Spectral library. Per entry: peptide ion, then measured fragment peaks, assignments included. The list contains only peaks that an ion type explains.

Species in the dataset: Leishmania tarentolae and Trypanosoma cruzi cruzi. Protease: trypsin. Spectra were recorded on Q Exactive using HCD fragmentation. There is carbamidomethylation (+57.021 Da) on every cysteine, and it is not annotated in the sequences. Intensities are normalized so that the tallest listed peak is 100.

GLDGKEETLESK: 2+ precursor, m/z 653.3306
101.108   4 [immonium K], 102.055   8 [immonium E], 129.102   87 [y1-H2O], 130.086   19 [y1-NH3], 143.118   100 [a2],
147.113   30 [y1], 171.113   41 [b2], 186.124   21 [int GK], 216.134   18 [y2-H2O], 217.118   2 [y2-NH3],
229.118   3 [int LD], 234.145   95 [y2], 286.140   11 [b3], 301.151   8 [int DGK], 315.166   3 [a4],
342.128   3 [int EET-H2O], 343.161   4 [b4], 345.177   18 [y3-H2O], 360.139   3 [int EET], 363.186   14 [y3],
430.194   2 [int DGKE], 453.248   4 [b5-H2O], 471.255   4 [b5], 473.225   2 [int EETL], 476.270   8 [y4],
482.254   4 [y8^2], 501.759   2 [y9-H2O^2], 510.765   16 [y9^2], 568.277   20 [y10^2], 577.321   11 [y5],
582.288   4 [b6-H2O], 600.301   8 [b6], 624.820   4 [y11^2], 644.325   8 [precursor-H2O^2], 688.353   3 [y6-H2O],
706.362   15 [y6], 729.343   7 [b7], 812.385   3 [b8-H2O], 817.392   6 [y7-H2O], 830.396   7 [b8],
835.406   40 [y7], 915.480   3 [a9], 925.459   4 [b9-H2O], 943.478   7 [b9], 963.507   6 [y8],
1020.517   14 [y9], 1054.504   3 [b10-H2O], 1072.516   11 [b10], 1117.533   4 [y10-H2O], 1135.548   27 [y10],
1159.545   3 [b11]
Certainty: 0.99

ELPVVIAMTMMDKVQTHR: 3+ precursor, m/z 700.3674
157.134   4 [int IA-CO], 169.134   100 [int PV-CO], 175.119   17 [y1], 185.130   5 [int IA], 185.165   9 [int VI-CO],
197.129   94 [int PV], 203.086   5 [int AM], 211.144   4 [int LP], 213.159   8 [int VI], 215.139   79 [a2],
225.125   6 [b2-H2O], 233.094   4 [int MT], 243.134   17 [b2], 284.196   7 [int VIA], 296.197   44 [int PVV],
304.132   6 [int AMT], 312.181   4 [y2], 322.177   13 [b3-H2O], 384.727   4 [y6^2], 409.283   10 [int LPVV],
413.221   4 [y3], 421.245   12 [b4-H2O], 480.316   8 [int PVVIA], 541.286   13 [y4], 573.278   4 [y9^2],
623.803   6 [y10^2], 640.356   11 [y5], 689.329   6 [y11^2], 724.847   30 [y12^2], 768.446   19 [y6],
781.383   25 [y13^2], 830.924   20 [y14^2], 880.454   6 [y15^2], 883.474   16 [y7], 928.982   15 [y16^2],
1014.509   17 [y8], 1145.558   11 [y9], 1246.610   19 [y10], 1377.651   13 [y11], 1448.688   8 [y12]
Certainty: 0.99

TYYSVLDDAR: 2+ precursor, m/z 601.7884
86.097   4 [immonium L/I], 112.087   1 [immonium R-NH3], 136.076   37 [immonium Y], 158.092   1 [y1-NH3], 175.119   7 [y1],
223.108   3 [int YS-CO], 229.129   1 [y2-NH3], 233.092   1 [int YS-H2O], 237.123   100 [a2], 246.156   29 [y2],
251.103   4 [int YS], 265.118   26 [b2], 361.183   8 [y3], 428.183   2 [b3], 459.182   1 [y4-NH3],
476.210   5 [y4], 497.204   2 [b4-H2O], 589.294   15 [y5], 688.363   10 [y6], 775.395   28 [y7],
920.444   2 [y8-H2O], 938.458   40 [y8]
Certainty: 0.99

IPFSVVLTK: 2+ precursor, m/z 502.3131
70.066   100 [immonium P], 72.081   4 [immonium V], 74.061   3 [immonium T], 84.081   7 [immonium K-NH3], 86.097   78 [immonium L/I],
120.081   13 [immonium F], 129.102   10 [y1-H2O], 130.086   6 [y1-NH3], 147.113   11 [y1], 183.149   14 [a2],
211.144   10 [b2], 217.133   31 [int PF-CO], 230.150   3 [y2-H2O], 235.108   1 [int FS], 245.129   15 [int PF],
248.160   13 [y2], 286.176   4 [int SVV], 314.150   1 [int PFS-H2O], 316.165   2 [int FSV-H2O], 332.160   4 [int PFS],
334.176   2 [int FSV], 361.244   9 [y3], 399.261   1 [int SVVL], 431.229   6 [int PFSV], 433.243   2 [int FSVV],
445.769   4 [y8^2], 460.311   6 [y4], 530.296   6 [int PFSVV], 559.380   4 [y5], 628.402   1 [y6-H2O],
643.377   3 [b6], 646.413   28 [y6], 775.472   2 [y7-H2O], 793.483   28 [y7], 890.534   12 [y8]
Certainty: 0.99

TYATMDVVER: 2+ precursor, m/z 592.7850
84.045   3 [immonium E-H2O], 102.055   2 [immonium E], 104.053   2 [immonium M], 112.087   1 [immonium R-NH3], 136.076   13 [immonium Y],
145.097   2 [int AT-CO], 158.093   1 [y1-NH3], 173.092   3 [int AT], 175.119   11 [y1], 207.113   2 [int YA-CO],
235.108   2 [int YA], 237.123   100 [a2], 265.118   29 [b2], 287.134   1 [y2-NH3], 304.160   2 [y2],
318.145   2 [b3-H2O], 336.155   6 [b3], 348.121   1 [int TMD], 386.203   1 [y3-NH3], 403.229   3 [y3],
419.194   1 [b4-H2O], 451.723   2 [y8-H2O^2], 502.298   10 [y4], 617.326   12 [y5], 748.365   11 [y6],
832.395   1 [y7-NH3], 849.414   23 [y7], 902.438   4 [y8-H2O], 920.451   45 [y8], 1083.513   1 [y9]
Certainty: 0.99